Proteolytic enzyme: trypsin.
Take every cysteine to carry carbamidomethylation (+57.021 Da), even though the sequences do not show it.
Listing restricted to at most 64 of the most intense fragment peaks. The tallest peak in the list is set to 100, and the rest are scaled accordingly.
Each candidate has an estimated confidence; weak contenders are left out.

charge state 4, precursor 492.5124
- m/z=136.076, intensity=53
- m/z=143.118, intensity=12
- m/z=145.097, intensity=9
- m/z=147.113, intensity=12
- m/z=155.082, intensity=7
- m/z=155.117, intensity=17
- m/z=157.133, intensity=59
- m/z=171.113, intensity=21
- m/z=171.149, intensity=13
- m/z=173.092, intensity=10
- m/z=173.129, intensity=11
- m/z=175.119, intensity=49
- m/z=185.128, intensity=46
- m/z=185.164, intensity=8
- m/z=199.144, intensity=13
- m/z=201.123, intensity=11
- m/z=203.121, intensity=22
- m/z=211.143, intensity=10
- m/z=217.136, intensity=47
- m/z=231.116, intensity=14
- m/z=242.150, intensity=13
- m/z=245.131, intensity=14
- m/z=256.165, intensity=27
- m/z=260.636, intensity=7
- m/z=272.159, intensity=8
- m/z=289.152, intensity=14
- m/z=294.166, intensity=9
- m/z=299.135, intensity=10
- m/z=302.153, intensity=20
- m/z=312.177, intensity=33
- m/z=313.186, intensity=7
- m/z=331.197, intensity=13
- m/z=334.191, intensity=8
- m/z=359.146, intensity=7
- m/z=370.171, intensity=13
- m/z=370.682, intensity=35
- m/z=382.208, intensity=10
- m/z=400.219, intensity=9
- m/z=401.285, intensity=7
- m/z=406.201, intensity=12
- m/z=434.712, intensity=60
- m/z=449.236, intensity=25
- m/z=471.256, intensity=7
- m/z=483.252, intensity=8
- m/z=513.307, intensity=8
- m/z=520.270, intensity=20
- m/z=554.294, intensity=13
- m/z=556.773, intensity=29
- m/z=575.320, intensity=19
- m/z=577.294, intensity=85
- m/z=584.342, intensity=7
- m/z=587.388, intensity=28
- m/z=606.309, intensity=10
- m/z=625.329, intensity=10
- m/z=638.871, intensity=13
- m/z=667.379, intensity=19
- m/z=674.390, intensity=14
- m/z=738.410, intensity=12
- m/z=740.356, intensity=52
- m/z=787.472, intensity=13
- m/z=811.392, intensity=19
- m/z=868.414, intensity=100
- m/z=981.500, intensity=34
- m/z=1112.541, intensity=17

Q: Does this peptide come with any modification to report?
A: No, there is none to report.

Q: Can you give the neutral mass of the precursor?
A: It comes to 1966.020 Da, via (m/z − 1.00728) × 4.

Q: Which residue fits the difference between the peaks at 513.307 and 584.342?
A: A gap of 71.035 fits alanine (A), residue mass 71.037.

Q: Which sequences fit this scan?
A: LAALSGATAVMLGAYGAHHR, almost certain, 99%

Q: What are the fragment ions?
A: 136.076 is Y immonium; 143.118 is AV-CO internal; 145.097 is AT-CO internal; 155.082 is AT-H2O internal; 157.133 is a_2; 171.113 is AV internal; 173.092 is AT internal; 173.129 is LS-CO internal; 175.119 is y_1; 185.128 is b_2; 201.123 is LS internal; 203.121 is VM-CO internal; 217.136 is ML-CO internal; 231.116 is VM internal; 242.150 is LGA internal; 245.131 is ML internal; 256.165 is b_3; 260.636 is y_4++; 272.159 is ALS internal; 289.152 is y_5++; 294.166 is y_2-H2O; 302.153 is AVM internal; 312.177 is y_2; 370.682 is y_6++; 406.201 is y_7++; 434.712 is y_8++; 449.236 is y_3; 513.307 is b_6; 520.270 is y_4; 556.773 is y_10++; 577.294 is y_5; 584.342 is b_7; 606.309 is y_11++; 667.379 is b_8-H2O; 738.410 is b_9-H2O; 740.356 is y_6; 811.392 is y_7; 868.414 is y_8; 981.500 is y_9; 1112.541 is y_10

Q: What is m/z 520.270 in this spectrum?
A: The m/z 520.270 peak is y_4, meaning the last 4 residues (AHHR), charge 1+.